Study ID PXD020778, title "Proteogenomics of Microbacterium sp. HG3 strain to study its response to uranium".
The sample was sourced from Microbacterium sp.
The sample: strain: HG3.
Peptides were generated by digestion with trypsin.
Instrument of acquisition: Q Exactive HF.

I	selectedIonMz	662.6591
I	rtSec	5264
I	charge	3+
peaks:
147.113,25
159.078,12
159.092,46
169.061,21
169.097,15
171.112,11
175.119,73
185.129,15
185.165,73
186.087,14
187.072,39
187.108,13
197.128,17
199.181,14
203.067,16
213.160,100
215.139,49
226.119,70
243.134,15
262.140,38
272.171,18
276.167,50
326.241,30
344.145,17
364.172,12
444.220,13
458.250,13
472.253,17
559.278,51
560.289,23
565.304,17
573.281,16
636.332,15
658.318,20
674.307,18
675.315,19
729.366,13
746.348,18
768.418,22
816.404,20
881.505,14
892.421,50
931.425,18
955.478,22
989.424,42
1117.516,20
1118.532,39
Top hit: GGGEALESVALADSGVDWPR
Estimated confidence: good, 90%
Next best: none close
Formula: C85H132N24O31
Calculated mass: 1984.9490 Da
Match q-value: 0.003
Ions assigned:
mz,ion
159.092,W immonium
175.119,y1
272.171,y2
458.250,y3
573.281,y4
729.366,y6
816.404,y7
931.425,y8